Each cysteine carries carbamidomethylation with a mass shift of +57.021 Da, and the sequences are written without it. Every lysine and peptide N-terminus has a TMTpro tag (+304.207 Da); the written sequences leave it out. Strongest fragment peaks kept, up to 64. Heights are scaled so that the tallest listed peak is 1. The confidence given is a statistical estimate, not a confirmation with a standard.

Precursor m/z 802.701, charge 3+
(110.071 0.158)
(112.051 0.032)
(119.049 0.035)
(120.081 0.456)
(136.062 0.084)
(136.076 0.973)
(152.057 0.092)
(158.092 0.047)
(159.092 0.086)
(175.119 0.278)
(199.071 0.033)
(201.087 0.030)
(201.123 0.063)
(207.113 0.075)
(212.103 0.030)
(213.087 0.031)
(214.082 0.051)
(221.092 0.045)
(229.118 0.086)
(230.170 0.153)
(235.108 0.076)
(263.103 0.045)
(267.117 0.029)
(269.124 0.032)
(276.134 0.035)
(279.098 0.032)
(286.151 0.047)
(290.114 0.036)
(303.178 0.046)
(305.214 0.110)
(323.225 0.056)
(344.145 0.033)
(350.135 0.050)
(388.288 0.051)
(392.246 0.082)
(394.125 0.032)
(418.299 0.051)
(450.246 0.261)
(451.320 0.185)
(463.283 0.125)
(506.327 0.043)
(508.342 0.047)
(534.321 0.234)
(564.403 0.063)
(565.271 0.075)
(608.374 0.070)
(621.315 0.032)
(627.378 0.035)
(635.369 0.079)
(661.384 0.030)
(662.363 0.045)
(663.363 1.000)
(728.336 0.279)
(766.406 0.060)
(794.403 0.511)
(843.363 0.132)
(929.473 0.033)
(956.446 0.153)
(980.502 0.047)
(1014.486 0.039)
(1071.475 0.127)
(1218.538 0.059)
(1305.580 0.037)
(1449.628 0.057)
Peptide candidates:
1) SAAEMYGSSFDLDYDFQR, probability 0.99
Modifications: only the fixed ones | Elemental formula: C100[13C]7H153N23[15N]2O36S | Bonds covered: 17 of 17 | Precursor neutral mass: 2405.081 Da | Order not shown by the fragments: none
Explained peaks: y1 at 175.12, y2 at 303.18, y3 at 450.25, y4 at 565.27, y5 at 728.34, y6 at 843.36, y7 at 956.45, y8 at 1071.48, y9 at 1218.54, y10 at 1305.58, y12 at 1449.63, b1 at 392.25, b2 at 463.28, b3 at 534.32, b4 at 663.36, b5 at 794.40, b7 at 1014.49, y1-NH3 at 158.09, y2-NH3 at 286.15, a3 at 506.33, a4 at 635.37, a5 at 766.41, internal AE at 201.09, internal DL-CO at 201.12, internal SF-CO at 207.11, internal YG at 221.09, internal DL at 229.12, internal SF at 235.11, internal FD at 263.10, internal FQ at 276.13, internal DY at 279.10, internal DLD at 344.15, internal SFD at 350.14, internal DYD at 394.13, imm(F) at 120.08, imm(Y) at 136.08, tag ion at 305.21

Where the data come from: Species sampled: Homo sapiens. The peptides result from digestion with trypsin. Fragment spectra were generated by HCD and measured on Orbitrap Exploris 480.